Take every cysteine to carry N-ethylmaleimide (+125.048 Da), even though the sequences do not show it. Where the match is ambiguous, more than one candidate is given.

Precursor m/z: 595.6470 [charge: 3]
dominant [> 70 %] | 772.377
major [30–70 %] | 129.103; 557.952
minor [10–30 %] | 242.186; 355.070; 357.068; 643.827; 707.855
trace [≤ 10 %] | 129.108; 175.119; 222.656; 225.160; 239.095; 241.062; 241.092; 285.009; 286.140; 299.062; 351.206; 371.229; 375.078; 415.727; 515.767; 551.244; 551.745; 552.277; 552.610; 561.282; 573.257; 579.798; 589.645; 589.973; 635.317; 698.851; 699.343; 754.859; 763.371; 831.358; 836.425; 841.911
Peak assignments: y1 +R (175.119); y3 2+ +RL (222.656); y5 2+ +QE (351.206); y6 2+ +E (415.727); y8 2+ +AE (515.767); y9 2+ +Q (579.798); y10 2+ +Q (643.827); y11 2+ +Q (707.855); y12 2+ +E (772.377); y13 2+ +K (836.425); y13 3+ (557.952); b2 +LK (242.186); b3 +E (371.229); y10-NH3 2+ (635.317); y11-H2O 2+ (698.851); y11-NH3 2+ (699.343); y12-H2O 2+ (763.371); b2-NH3 (225.160); precursor-H2O 3+ (589.645); precursor-NH3 3+ (589.973)
Proposed sequence: LKEQQQAEEQERLR
How sure: 0.99
Other possibilities: none close
Modified residues: none; Elemental formula: C73H125N25O27; Theoretical neutral mass: 1783.9177 Da; Precursor mass error: +0.8 ppm; Explained intensity: 64%; Cleavages seen: 10 of 13; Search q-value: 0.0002; Taxon: Drosophila melanogaster; Observed mass: 1783.919 Da; Order not fixed by the main ion series: A7-E8, Q10-E11, R12-L13

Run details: organism=Drosophila melanogaster. Sample conditions: strain: S2R+; material: cells; genotype: control knockdown (lacZ dsRNA). Proteins were subjected to digestion with trypsin. Fragmentation by HCD; spectra measured on Q Exactive Plus.